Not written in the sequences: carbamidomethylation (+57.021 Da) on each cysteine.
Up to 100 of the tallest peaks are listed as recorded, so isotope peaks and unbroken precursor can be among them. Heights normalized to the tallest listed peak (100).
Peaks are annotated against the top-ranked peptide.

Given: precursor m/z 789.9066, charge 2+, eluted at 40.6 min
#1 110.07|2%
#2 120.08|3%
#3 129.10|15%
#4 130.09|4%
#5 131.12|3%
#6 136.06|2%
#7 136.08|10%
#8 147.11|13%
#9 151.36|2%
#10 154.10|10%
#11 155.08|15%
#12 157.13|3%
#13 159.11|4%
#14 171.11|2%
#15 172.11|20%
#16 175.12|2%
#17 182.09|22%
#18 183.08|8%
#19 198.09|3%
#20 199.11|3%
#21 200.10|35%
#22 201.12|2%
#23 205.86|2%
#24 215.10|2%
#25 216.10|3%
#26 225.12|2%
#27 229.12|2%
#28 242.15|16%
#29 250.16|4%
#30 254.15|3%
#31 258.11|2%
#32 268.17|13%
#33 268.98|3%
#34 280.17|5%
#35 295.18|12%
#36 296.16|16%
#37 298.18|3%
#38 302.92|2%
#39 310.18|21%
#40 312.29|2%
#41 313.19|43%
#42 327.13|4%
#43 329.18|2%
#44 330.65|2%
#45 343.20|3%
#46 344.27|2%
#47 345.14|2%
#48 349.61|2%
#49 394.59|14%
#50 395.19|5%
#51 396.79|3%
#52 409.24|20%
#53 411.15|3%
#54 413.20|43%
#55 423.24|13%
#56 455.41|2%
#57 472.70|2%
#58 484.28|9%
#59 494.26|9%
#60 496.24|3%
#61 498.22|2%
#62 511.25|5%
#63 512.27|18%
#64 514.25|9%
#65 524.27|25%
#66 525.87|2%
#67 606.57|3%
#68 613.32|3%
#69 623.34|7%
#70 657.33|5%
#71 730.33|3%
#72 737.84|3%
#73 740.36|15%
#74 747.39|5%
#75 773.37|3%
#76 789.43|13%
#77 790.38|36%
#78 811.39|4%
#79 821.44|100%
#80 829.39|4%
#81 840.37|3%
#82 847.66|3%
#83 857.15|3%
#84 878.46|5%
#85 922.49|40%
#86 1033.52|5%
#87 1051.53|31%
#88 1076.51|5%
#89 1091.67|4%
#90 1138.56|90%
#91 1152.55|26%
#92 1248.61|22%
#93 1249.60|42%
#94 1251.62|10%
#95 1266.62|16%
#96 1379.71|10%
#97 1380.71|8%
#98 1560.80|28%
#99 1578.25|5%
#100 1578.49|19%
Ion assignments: y1 at 147.11, y2 at 310.18, y3 at 409.24, y4 at 524.27, y5 at 623.34, y7 at 821.44, y8 at 922.49, y9 at 1051.53, y10 at 1138.56, y11 at 1266.62, y12 at 1379.71, b2 at 200.10, b3 at 313.19, b6 at 657.33, y1-18 at 129.10, y1-17 at 130.09, y9-18 at 1033.52, y11-18 at 1248.61, y11-17 at 1249.60, b2-18 at 182.09, b2-17 at 183.08, b3-18 at 295.18, b3-17 at 296.16, b4-18 at 423.24, b5-17 at 511.25, b7-18 at 740.36, b11-18 at 1152.55, b12-18 at 1251.62, a2 at 172.11, int TP-28 at 171.11, int QS-18 at 198.09, int TP at 199.11, int TV at 201.12, int VD at 215.10, int QS at 216.10, int IQ at 242.15, int PTV-18 at 280.17, int PTV at 298.18, int QSE-18 at 327.13, int IQS at 329.18, int QSE at 345.14, int PTVD at 413.20, int PTVDV at 512.27, Imm-Y at 136.08, y12 13C at 1380.71
Leading candidate: QAIQSETPTVDVYK
Posterior probability: 99%
Modified residues: none
Molecular formula: C69H111N17O25
Mass error: +3.1 ppm
Share of listed intensity explained: 73%
Backbone bonds with an ion: 11 of 13
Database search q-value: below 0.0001
Protein: Cache domain protein (TPHV1_210084, A0A0B7GYV9)
Order not fixed by the main ion series: Q1-A2, P8-T9

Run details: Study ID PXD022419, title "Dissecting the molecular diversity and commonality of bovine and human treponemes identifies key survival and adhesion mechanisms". Sample conditions: organism: Treponema phagedenis; material: cell pellet. Digestion protease: trypsin. For these measurements the instrument was Q Exactive.